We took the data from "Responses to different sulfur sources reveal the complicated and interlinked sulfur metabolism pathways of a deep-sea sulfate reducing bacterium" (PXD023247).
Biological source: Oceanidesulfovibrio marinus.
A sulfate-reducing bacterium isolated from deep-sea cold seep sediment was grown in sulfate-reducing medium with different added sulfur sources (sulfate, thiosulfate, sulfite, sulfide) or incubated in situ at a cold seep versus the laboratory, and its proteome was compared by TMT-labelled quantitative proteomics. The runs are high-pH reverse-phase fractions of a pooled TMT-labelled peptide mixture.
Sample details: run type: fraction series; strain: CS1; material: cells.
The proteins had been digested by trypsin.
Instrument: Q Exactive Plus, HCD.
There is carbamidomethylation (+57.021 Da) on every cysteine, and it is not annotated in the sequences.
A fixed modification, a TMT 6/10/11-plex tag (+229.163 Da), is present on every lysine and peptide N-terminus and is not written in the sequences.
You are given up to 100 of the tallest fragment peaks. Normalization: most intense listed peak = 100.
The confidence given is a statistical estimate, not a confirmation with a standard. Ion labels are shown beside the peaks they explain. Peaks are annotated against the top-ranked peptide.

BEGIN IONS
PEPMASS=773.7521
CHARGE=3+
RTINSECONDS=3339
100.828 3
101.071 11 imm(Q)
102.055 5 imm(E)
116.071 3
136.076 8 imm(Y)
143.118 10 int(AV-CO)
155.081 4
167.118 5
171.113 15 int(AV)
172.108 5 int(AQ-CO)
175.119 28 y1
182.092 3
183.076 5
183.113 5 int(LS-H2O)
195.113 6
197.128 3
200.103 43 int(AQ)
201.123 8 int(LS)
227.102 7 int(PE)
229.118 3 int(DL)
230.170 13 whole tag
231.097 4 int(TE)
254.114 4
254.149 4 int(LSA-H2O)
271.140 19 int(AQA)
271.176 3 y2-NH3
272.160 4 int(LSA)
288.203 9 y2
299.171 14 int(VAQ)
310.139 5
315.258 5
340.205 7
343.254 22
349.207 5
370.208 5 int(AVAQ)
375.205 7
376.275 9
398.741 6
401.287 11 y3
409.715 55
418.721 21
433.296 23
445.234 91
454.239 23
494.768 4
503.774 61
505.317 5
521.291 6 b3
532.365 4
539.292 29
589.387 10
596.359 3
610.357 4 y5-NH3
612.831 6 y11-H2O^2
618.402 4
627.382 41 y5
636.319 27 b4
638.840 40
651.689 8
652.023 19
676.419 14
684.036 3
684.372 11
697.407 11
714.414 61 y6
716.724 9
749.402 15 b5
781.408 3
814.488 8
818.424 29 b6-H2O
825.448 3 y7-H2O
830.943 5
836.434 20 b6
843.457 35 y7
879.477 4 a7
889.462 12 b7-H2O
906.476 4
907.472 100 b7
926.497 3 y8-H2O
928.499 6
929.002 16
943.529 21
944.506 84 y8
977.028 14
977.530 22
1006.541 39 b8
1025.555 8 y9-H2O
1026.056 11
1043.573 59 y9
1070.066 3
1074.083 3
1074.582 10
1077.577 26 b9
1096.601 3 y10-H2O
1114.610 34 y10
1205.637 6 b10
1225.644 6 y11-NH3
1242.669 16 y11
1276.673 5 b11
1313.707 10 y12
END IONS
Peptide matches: {"YGADLSAVAQAVTESPELLR": "99%"}
Mods: only the fixed ones
Theoretical neutral mass: 2318.2321 Da
Error: +1.0 ppm
Share of listed intensity explained: 57%
Bond coverage: 16 of 19
Measured neutral mass: 2318.234 Da
Order taken from the database: Y1-A3, P16-E17